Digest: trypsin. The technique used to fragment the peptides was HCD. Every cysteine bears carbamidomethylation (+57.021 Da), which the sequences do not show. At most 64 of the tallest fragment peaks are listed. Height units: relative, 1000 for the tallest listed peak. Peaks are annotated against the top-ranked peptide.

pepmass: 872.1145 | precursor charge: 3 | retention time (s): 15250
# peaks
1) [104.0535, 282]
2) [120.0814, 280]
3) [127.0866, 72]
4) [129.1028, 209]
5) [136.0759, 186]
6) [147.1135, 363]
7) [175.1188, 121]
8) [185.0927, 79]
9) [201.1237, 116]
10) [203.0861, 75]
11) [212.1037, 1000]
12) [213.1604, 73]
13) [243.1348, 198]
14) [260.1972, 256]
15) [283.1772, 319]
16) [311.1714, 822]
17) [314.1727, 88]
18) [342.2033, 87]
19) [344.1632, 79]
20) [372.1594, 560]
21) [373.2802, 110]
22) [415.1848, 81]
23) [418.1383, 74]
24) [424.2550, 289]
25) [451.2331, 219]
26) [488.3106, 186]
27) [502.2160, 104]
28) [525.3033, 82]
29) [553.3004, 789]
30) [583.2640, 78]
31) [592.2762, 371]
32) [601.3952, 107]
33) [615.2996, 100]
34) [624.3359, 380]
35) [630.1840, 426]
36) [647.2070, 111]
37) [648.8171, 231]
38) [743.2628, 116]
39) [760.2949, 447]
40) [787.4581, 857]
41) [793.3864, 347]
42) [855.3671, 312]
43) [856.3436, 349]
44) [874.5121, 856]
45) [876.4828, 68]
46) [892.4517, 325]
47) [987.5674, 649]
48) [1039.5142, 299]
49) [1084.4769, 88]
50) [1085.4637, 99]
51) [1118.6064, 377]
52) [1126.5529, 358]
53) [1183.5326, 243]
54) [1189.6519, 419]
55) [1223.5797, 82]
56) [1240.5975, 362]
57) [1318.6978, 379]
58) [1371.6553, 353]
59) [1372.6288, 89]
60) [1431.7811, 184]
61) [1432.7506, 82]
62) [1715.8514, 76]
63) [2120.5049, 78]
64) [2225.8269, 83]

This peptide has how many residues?
Its length is 23 residues.

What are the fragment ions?
104.0535 is imm. M, 129.1028 is y1-H2O, 147.1135 is y1, 260.1972 is y2, 311.1714 is int. PNV, 314.1727 is int. LEA, 342.2033 is int. DII, 373.2802 is y3, 415.1848 is int. GELD, 418.1383 is b3, 424.2550 is int. IPNV, 488.3106 is y4, 553.3004 is int. PNVLE, 601.3952 is y5, 624.3359 is int. PNVLEA, 630.1840 is b5-NH3, 647.2070 is b5, 743.2628 is b6-NH3, 760.2949 is b6, 787.4581 is y7, 855.3671 is b7-H2O, 856.3436 is b7-NH3, 987.5674 is y9, 1084.4769 is b9, 1118.6064 is y10, 1183.5326 is b10, 1189.6519 is y11, 1318.6978 is y12, 1431.7811 is y13

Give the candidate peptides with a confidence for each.
QCENDIIPNVLEAMISGELDILK
Assignment confidence: almost certain, 99%

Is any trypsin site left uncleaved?
None were missed.